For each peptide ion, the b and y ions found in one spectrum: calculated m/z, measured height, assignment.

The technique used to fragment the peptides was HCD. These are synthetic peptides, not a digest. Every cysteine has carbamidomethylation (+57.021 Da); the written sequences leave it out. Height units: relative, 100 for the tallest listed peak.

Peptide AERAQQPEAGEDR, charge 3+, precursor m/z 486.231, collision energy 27
[
	175.1190 <9> = y1+
	201.0870 <6> = b2+
	274.1272 <4> = y5++
	278.6455 <23> = b5++
	290.1459 <11> = y2+
	338.6485 <1> = y6++
	342.6748 <29> = b6++
	357.1881 <6> = b3+
	387.1748 <95> = y7++
	391.2012 <11> = b7++
	419.1885 <5> = y3+
	428.2252 <5> = b4+
	451.2041 <1> = y8++
	455.7225 <11> = b8++
	476.2100 <52> = y4+
	491.2411 <4> = b9++
	547.2471 <99> = y5+
	556.2838 <52> = b5+
	628.8026 <6> = y11++
	676.2897 <29> = y6+
	684.3423 <94> = b6+
	693.3239 <3> = y12++
	773.3424 <100> = y7+
	901.4010 <2> = y8+
	910.4377 <3> = b8+
]

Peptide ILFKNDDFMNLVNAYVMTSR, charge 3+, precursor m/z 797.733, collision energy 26
[
	175.1190 <5> = y1+
	227.1754 <12> = b2+
	262.1510 <5> = y2+
	363.1987 <8> = y3+
	374.2438 <1> = b3+
	471.2291 <1> = y8++
	494.2391 <20> = y4+
	497.2556 <2> = b8++
	520.7633 <2> = y9++
	562.7759 <5> = b9++
	577.3054 <1> = y10++
	593.3076 <23> = y5+
	619.7974 <52> = b10++
	676.3394 <36> = b11++
	725.8736 <5> = b12++
	756.3709 <42> = y6+
	782.8951 <6> = b13++
	818.4136 <25> = b14++
	827.4080 <28> = y7+
	846.4356 <6> = b7+
	941.4509 <100> = y8+
	993.5040 <15> = b8+
	1040.5193 <33> = y9+
	1124.5444 <12> = b9+
	1153.6034 <5> = y10+
	1238.5874 <14> = b10+
	1267.6464 <5> = y11+
	1351.6715 <8> = b11+
]

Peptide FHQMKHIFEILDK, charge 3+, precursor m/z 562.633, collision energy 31
[
	147.1128 <39> = y1+
	262.1397 <34> = y2+
	285.1346 <100> = b2+
	375.2238 <17> = y3+
	405.1974 <17> = b6++
	413.1932 <27> = b3+
	439.2551 <3> = y7++
	461.7394 <31> = b7++
	488.3079 <16> = y4+
	507.7846 <33> = y8++
	535.2736 <10> = b8++
	544.2336 <9> = b4+
	571.8320 <6> = y9++
	599.7949 <28> = b9++
	617.3505 <15> = y5+
	637.3523 <13> = y10++
	656.3370 <26> = b10++
	672.3286 <11> = b5+
	701.3816 <29> = y11++
	712.8790 <8> = b11++
	764.4189 <70> = y6+
	769.9110 <16> = y12++
	770.3925 <27> = b12++
	809.3875 <5> = b6+
	877.5029 <29> = y7+
	922.4716 <3> = b7+
	1014.5618 <14> = y8+
	1069.5400 <2> = b8+
	1142.6569 <3> = y9+
	1273.6973 <2> = y10+
]